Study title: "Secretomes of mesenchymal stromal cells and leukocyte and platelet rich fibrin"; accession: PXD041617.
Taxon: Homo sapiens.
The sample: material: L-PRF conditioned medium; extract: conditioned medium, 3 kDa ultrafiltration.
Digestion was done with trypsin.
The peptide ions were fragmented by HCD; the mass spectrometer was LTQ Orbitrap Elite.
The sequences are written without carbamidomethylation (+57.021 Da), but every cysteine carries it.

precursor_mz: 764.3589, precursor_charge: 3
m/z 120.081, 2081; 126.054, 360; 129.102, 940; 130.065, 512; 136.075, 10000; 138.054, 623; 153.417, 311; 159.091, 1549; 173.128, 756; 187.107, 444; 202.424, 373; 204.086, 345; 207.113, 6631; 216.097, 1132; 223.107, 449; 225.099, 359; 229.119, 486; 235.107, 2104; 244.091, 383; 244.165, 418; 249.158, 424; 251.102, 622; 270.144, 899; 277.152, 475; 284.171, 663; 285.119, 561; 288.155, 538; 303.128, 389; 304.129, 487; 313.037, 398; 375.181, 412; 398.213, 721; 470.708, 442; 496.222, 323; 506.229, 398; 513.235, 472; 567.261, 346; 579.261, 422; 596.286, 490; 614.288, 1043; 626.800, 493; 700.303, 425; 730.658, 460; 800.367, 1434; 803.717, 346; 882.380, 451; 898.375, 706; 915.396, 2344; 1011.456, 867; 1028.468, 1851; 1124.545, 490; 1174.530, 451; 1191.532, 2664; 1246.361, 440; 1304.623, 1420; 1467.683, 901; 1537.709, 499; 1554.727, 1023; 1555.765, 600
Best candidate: AYSSLSQSYLYIDWTDNHK
Posterior probability: 99%
Chemical formula: C104H147N25O34 | Monoisotopic mass: 2290.0542 Da | Error: +0.3 ppm | Protein match: Complement C5 (C5, P01031) | Residues: 456-474 | Neutral mass: 2290.055 Da
Matched peaks: Imm-Y = 136.075 | a2+ = 207.113 | y9+ = 1191.532 | y7+ = 915.396 | b2+ = 235.107 | y8+ = 1028.468 | Imm-W = 159.091 | y6+ = 800.367 | y10+ = 1304.623 | int SQ = 216.097 | y5+ = 614.288 | y12+ = 1554.727 | y1-H2O+ = 129.102 | y11+ = 1467.683 | int SSL-H2O = 270.144 | y8-NH3+ = 1011.456 | y3+ = 398.213 | y7-NH3+ = 898.375 | y2+ = 284.171 | int YS = 251.102 | int SQS-H2O = 285.119 | int SSL = 288.155 | y12-NH3+ = 1537.709 | b3-H2O+ = 304.129 | int ID = 229.119 | int YL = 277.152 | y4+ = 513.235 | int YS-CO = 223.107 | int YL-CO = 249.158 | y8-NH3++ = 506.229 | int SQS = 303.128